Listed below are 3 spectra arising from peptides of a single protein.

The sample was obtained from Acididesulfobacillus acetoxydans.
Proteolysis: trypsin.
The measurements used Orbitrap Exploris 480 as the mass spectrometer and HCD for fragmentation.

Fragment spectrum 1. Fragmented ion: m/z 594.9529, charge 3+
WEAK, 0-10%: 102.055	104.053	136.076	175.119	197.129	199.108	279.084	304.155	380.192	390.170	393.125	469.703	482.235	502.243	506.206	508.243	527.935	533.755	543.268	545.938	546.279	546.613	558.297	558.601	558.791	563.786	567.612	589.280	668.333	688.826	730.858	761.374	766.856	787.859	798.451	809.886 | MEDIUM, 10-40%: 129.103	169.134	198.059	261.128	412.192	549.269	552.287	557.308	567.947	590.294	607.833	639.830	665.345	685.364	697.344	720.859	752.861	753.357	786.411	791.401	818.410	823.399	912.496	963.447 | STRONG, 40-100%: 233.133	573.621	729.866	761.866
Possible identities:
* M(ox)IEDVLKDSEERM(ox)R (very high)
Matched peaks:
* 102.055 = Imm-E
* 104.053 = Imm-M
* 175.119 = y1
* 197.129 = b2-CH4SO
* 233.133 = a2
* 261.128 = b2
* 304.155 = y4^2
* 380.192 = y6-CH4SO^2
* 390.170 = b3
* 412.192 = y6^2
* 469.703 = y7^2
* 508.243 = y12^3
* 533.755 = y8^2
* 545.938 = y13^3
* 558.297 = y9-CH4SO^2
* 573.621 = p-CH4SO^3
* 589.280 = p-NH3^3
* 590.294 = y9^2
* 607.833 = y10-CH4SO^2
* 639.830 = y10^2
* 665.345 = y11-CH4SO^2
* 688.826 = y11-NH3^2
* 697.344 = y11^2
* 729.866 = y12-CH4SO^2
* 752.861 = y12-H2O^2
* 753.357 = y12-NH3^2
* 761.866 = y12^2
* 786.411 = y13-CH4SO^2
* 809.886 = y13-NH3^2
* 818.410 = y13^2

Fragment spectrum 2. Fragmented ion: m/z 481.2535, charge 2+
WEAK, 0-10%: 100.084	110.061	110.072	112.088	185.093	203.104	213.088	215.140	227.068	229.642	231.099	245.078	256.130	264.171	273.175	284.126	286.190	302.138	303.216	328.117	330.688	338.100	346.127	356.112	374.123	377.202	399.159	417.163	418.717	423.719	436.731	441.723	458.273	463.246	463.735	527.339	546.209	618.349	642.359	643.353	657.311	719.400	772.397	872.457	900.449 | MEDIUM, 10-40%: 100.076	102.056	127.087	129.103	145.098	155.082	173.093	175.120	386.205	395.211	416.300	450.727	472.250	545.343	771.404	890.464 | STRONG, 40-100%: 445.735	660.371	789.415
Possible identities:
* ATEDELKR (very high)
Matched peaks:
* 102.056 = Imm-E
* 112.088 = Imm-R-NH3
* 145.098 = a2
* 155.082 = b2-H2O
* 173.093 = b2
* 175.120 = y1
* 203.104 = TE-CO internal
* 213.088 = TE-H2O internal
* 227.068 = ED-H2O internal
* 231.099 = TE internal
* 245.078 = ED internal
* 264.171 = y4-H2O^2
* 273.175 = y4^2
* 284.126 = b3-H2O
* 286.190 = y2-NH3
* 302.138 = b3
* 303.216 = y2
* 328.117 = TED-H2O internal
* 330.688 = y5^2
* 346.127 = TED internal
* 356.112 = EDE-H2O internal
* 374.123 = EDE internal
* 386.205 = y6-H2O^2
* 395.211 = y6^2
* 416.300 = y3
* 417.163 = b4
* 436.731 = y7-H2O^2
* 445.735 = y7^2
* 472.250 = p-H2O^2
* 545.343 = y4
* 546.209 = b5
* 642.359 = y5-H2O
* 660.371 = y5
* 771.404 = y6-H2O
* 789.415 = y6
* 872.457 = y7-H2O
* 890.464 = y7

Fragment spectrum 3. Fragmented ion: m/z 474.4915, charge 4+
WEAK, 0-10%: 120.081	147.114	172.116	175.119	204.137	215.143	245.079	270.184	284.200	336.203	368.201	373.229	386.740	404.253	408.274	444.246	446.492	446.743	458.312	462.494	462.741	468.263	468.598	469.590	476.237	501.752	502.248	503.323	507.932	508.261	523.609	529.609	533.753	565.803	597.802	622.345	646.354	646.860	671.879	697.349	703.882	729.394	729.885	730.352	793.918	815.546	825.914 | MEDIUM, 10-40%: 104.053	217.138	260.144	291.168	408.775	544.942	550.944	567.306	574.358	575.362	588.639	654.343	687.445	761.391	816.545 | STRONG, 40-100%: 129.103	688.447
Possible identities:
* MIEDVLKDSEERM(ox)RK (very high)
Matched peaks:
* 104.053 = Imm-M
* 129.103 = y1-H2O
* 147.114 = y1
* 217.138 = a2
* 336.203 = y5-CH4SO^2
* 368.201 = y5^2
* 444.246 = LKDS internal
* 469.590 = y11^3
* 476.237 = y7^2
* 501.752 = y8-CH4SO^2
* 507.932 = y12^3
* 533.753 = y8^2
* 550.944 = y13^3
* 565.803 = y9-CH4SO^2
* 588.639 = y14^3
* 597.802 = y9^2
* 622.345 = y10-CH4SO^2
* 654.343 = y10^2
* 671.879 = y11-CH4SO^2
* 703.882 = y11^2
* 729.394 = y12-CH4SO^2
* 761.391 = y12^2
* 793.918 = y13-CH4SO^2
* 825.914 = y13^2
Apparently also in the isolation window: MKIAVLSGK, charge 2, m/z 473.79; its peaks: y2 204.137, b2 260.144, y3 291.168, b3 373.229, y4 404.253, y5 503.323, y6 574.358, y7 687.445

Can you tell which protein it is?
Ribosome-recycling factor (frr, A0A8S0WHA8).

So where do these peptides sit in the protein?
MIEDVLKDSEERMR (1-14), MIEDVLKDSEERMRK (1-15), ATEDELKR (148-155).

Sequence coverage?
The peptides cover 23 of the 185 residues, i.e. 12%.